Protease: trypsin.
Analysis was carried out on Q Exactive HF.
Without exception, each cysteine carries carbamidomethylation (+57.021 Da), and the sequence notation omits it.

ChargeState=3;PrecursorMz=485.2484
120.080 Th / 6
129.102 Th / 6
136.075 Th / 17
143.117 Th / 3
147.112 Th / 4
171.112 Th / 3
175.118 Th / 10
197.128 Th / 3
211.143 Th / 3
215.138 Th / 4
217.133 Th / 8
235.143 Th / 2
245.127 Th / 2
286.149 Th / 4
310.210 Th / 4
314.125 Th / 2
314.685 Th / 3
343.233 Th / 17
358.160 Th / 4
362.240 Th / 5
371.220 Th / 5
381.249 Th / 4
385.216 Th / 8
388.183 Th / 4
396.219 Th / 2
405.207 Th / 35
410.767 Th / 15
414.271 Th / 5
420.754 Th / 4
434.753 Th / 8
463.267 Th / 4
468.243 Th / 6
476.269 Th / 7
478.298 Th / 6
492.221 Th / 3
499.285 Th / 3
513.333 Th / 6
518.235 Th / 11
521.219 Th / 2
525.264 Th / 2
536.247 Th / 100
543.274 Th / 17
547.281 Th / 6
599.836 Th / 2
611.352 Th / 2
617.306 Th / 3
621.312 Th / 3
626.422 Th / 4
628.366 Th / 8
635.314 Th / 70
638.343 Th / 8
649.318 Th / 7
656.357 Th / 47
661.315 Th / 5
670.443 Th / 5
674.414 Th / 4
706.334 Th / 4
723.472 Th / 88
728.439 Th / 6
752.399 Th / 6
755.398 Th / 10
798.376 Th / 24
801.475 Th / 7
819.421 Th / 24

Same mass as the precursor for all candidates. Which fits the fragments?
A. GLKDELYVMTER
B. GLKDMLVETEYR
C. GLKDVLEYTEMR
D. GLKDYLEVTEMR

Chosen: A (GLKDELYVMTER). Matched b and y ion counts: 10 for A, 2 for B, 3 for C and 5 for D.

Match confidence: 99%
Peak labels:
* 136.075 = Imm-Y
* 143.117 = a2
* 171.112 = b2
* 175.118 = y1
* 286.149 = y2-H2O
* 358.160 = internal DEL
* 388.183 = y3-NH3
* 396.219 = b4-H2O
* 405.207 = y3
* 518.235 = y4-H2O
* 521.219 = internal DELY
* 525.264 = b9^2
* 536.247 = y4
* 543.274 = b5
* 617.306 = y5-H2O
* 628.366 = a6
* 635.314 = y5
* 638.343 = b6-H2O
* 656.357 = b6
* 798.376 = y6
* 819.421 = b7